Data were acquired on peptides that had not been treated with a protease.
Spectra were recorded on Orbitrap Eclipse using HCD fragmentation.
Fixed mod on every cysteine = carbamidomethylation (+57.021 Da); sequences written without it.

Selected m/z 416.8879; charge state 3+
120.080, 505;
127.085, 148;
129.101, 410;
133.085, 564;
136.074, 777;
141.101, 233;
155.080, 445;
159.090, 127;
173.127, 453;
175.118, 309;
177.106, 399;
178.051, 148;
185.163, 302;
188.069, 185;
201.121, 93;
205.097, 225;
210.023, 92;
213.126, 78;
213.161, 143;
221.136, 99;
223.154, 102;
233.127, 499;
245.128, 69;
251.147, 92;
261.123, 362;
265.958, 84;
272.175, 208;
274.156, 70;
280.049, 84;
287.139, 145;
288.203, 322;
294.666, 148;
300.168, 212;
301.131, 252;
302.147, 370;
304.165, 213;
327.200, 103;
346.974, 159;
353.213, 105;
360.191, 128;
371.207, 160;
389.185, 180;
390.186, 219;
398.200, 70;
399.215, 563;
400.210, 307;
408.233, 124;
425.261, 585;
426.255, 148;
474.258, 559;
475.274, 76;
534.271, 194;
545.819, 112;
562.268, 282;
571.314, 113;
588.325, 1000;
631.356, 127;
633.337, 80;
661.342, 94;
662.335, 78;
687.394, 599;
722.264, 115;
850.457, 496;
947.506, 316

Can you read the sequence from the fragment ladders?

Precursor: m/z 416.8879; charge: 3+; neutral mass: 1247.642 Da.

y series, read from the C-terminus, beginning at water plus a proton (19.018):
y1 175.118: +156.100 = R
y2 288.203: +113.085 = L/I
y3 425.261: +137.058 = H
y4 588.325: +163.064 = Y
y5 687.394: +99.069 = V
y6 850.457: +163.063 = Y
y7 947.506: +97.049 = P
Delta mass, final y ion to intact peptide (MH+): 301.14 = an unread stretch

b ladder, starting at 1.007 for a proton, read from the N-terminus:
b2 155.080: +154.073 = a gap that fits G + P (order open)
b3 302.147: +147.067 = F
b5 562.268: +260.121 = a gap that fits L/I + M(+15.99), or P + Y (order open)
b6 661.342: +99.074 = V

Combined: <gap 154.073>FPYVYHLR. These steps give only the mass of each gap. Any L could be I.

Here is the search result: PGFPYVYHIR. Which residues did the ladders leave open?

154.073 = PG (calculated 154.074)
Total: 1247.645 Da calculated, 1247.642 Da from the precursor.

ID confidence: high
Matched peaks:
175.118 → y1+
288.203 → y2+
425.261 → y3+
588.325 → y4+
294.666 → y4++
687.394 → y5+
850.457 → y6+
947.506 → y7+
474.258 → y7++
155.080 → b2+
302.147 → b3+
562.268 → b5+
661.342 → b6+
408.233 → y3-NH3+
127.085 → a2+
274.156 → a3+
534.271 → a5+
633.337 → a6+
205.097 → int GF
233.127 → int PY-CO
245.128 → int FP
261.123 → int PY
301.131 → int YH
360.191 → int PYV
120.080 → imm F
136.074 → imm Y